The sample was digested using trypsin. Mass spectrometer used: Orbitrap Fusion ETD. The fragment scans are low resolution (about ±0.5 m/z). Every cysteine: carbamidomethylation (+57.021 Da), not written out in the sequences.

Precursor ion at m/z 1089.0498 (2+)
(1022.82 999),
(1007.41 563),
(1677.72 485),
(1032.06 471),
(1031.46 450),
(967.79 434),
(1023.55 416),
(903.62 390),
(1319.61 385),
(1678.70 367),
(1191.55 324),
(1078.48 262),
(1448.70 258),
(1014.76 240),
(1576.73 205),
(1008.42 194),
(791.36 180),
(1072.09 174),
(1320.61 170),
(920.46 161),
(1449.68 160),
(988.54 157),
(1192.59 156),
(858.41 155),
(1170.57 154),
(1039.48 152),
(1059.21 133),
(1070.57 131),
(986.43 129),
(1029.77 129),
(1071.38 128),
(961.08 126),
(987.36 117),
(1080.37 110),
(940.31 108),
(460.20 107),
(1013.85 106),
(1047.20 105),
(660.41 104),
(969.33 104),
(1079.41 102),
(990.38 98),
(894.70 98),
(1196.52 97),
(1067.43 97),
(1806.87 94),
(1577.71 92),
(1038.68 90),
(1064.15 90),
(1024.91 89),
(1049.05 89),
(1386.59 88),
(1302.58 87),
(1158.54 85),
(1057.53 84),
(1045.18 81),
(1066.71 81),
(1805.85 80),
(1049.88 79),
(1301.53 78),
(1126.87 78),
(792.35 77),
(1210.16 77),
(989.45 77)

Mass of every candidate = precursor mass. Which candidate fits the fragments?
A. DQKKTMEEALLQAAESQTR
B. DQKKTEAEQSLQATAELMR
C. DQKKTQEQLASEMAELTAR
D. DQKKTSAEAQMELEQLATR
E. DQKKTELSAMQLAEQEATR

Pick C, DQKKTQEQLASEMAELTAR. The counts of b and y ions that match are 7 for A, 9 for B, 19 for C, 7 for D and 7 for E.

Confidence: 0.99
Explained peaks: y9 (1007.41), y15 (1677.72), y18^2 (1031.46), y17^2 (967.79), y16^2 (903.62), y12 (1319.61), y15 isotope (1678.70), y11 (1191.55), y10 (1078.48), y13 (1448.70), y14 (1576.73), y9 isotope (1008.42), y7 (791.36), y12 isotope (1320.61), y8 (920.46), y13 isotope (1449.68), y11 isotope (1192.59), b7 (858.41), b10 (1170.57), b8 (986.43), y4 (460.20), y6 or y12^2 (660.41), b8-NH3 (969.33), y10 isotope (1079.41), y9-NH3 (990.38), y16 isotope (1806.87), y14 isotope (1577.71), b12 (1386.59), y12-NH3 (1302.58), y16 (1805.85), y12-H2O (1301.53), y7 isotope (792.35)